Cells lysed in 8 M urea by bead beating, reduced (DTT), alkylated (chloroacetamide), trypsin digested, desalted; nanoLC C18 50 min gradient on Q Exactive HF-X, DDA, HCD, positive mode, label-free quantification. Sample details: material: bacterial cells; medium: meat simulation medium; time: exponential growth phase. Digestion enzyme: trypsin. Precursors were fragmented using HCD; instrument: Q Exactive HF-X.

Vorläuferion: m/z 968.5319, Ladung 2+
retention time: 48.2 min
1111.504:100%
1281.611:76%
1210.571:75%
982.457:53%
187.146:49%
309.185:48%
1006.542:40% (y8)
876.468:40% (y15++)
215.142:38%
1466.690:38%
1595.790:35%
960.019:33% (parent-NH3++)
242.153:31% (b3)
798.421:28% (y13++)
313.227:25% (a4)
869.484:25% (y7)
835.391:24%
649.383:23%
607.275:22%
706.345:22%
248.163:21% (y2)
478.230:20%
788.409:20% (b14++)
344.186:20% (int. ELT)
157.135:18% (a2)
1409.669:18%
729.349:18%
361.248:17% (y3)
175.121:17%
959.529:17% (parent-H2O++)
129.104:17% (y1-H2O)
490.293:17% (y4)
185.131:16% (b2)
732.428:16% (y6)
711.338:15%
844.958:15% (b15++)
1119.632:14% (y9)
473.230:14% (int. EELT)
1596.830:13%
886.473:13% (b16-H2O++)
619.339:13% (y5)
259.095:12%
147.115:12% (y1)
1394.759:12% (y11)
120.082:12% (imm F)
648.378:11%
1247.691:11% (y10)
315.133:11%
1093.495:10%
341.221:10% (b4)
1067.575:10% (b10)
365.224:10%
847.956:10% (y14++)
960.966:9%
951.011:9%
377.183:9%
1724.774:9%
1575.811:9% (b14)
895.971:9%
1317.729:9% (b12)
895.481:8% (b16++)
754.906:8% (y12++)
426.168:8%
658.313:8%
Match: AIGVSNFQIHHLEELTK - 99%
PTMs: none; Molecular formula: C87H138N24O26; Mass error: +14.4 ppm; Intensity explained: 41%; Bond coverage: 15 of 16; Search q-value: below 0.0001; From protein: Aldo/keto reductase (KII88_05020, A0AB35FZR9); Residues: 147-163